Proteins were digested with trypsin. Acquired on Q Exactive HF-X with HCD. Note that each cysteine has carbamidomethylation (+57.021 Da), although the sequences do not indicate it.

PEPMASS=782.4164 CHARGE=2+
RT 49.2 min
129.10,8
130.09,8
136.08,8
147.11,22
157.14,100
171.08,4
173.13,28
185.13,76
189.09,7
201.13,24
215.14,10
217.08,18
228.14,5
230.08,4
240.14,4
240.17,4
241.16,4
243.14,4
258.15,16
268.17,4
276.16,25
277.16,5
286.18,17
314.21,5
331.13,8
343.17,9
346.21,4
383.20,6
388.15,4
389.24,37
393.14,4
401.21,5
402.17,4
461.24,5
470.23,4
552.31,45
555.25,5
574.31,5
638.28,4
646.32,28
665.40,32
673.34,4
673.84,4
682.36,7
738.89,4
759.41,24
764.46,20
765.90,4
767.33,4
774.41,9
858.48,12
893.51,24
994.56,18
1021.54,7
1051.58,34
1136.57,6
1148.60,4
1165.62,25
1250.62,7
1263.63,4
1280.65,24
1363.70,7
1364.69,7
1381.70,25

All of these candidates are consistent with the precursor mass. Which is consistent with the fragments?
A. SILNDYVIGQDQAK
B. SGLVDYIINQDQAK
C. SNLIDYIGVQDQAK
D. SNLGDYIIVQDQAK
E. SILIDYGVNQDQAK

Choice A (SILNDYVIGQDQAK). Matches among the b and y ions: 13 for A, 5 for B, 7 for C, 4 for D and 8 for E.

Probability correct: 0.99
Assigned peaks:
ion	m/z
y1-H2O	129.10
y1-NH3	130.09
immonium Y	136.08
y1	147.11
a2	173.13
b2	201.13
b3	314.21
int(LND)	343.17
y3	346.21
int(NDY)	393.14
y4	461.24
y6	646.32
y12-H2O^2+	673.34
y12-NH3^2+	673.84
y12^2+	682.36
y13^2+	738.89
y7	759.41
y8	858.48
y9	1021.54
y10	1136.57
y11	1250.62
y12	1363.70
Probably mixed in: ALTDNGTEVLYLEK, 2+, precursor 783.41. Ions: b2 185.13, y2 276.16, b3 286.18, y3 389.24, b4 401.21, y4 552.31, y5 665.40, y6 764.46, y7 893.51, y8 994.56, y9 1051.58, y10 1165.62, y11 1280.65, y12 1381.70